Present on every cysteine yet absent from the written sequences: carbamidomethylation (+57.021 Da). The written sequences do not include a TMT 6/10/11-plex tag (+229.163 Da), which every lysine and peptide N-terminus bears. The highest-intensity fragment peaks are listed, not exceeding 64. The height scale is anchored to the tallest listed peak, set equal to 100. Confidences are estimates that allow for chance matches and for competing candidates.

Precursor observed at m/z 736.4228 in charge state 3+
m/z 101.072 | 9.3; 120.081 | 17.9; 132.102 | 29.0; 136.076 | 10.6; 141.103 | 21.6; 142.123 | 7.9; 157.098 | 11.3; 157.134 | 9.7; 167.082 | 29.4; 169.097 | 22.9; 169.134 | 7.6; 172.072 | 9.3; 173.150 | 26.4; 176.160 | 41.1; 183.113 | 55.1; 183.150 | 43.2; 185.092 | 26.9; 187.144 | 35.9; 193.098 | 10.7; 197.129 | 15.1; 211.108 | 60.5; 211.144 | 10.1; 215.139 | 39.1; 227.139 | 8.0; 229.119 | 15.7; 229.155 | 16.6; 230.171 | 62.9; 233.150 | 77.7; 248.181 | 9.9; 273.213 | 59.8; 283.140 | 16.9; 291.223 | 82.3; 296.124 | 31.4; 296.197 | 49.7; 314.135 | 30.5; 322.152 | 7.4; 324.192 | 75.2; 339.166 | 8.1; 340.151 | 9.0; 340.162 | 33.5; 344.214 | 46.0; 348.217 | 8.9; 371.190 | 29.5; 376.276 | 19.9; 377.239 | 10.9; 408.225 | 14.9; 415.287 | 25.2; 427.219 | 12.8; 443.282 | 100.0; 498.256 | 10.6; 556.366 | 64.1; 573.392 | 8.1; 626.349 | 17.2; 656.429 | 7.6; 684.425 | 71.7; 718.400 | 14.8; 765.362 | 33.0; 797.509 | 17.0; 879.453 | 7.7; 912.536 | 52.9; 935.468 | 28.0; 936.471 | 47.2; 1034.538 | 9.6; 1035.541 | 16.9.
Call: NVLQIDPANGLPSELAITL (90%)
Formula: C96[13C]4H168N23[15N]O31; Monoisotopic mass: 2206.2412 Da; Precursor error: +2.4 ppm; Backbone bonds with an ion: 8 of 18; From protein: fructose-bisphosphate aldolase (EHUX00137_LOCUS43421, A0A6T0BKL7); Location: 157-175; Measured neutral mass: 2206.247 Da; Termini: one end was not made by the enzyme
Identified fragments: [(101.072, "imm. Q"), (132.102, "y1"), (215.139, "y2-H2O"), (230.171, "whole tag"), (233.150, "y2"), (283.140, "int(PAN)"), (296.124, "int(PSE-H2O)"), (314.135, "int(PSE)"), (340.162, "int(PANG)"), (344.214, "b1"), (415.287, "a2"), (427.219, "int(LPSE)"), (443.282, "b2"), (498.256, "int(PSELA)"), (556.366, "b3"), (656.429, "a4"), (684.425, "b4"), (797.509, "b5"), (912.536, "b6")]

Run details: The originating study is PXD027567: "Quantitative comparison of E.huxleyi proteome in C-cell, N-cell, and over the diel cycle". The sample is from Emiliania huxleyi. The peptides result from digestion with trypsin. These are HCD spectra acquired on Q Exactive HF.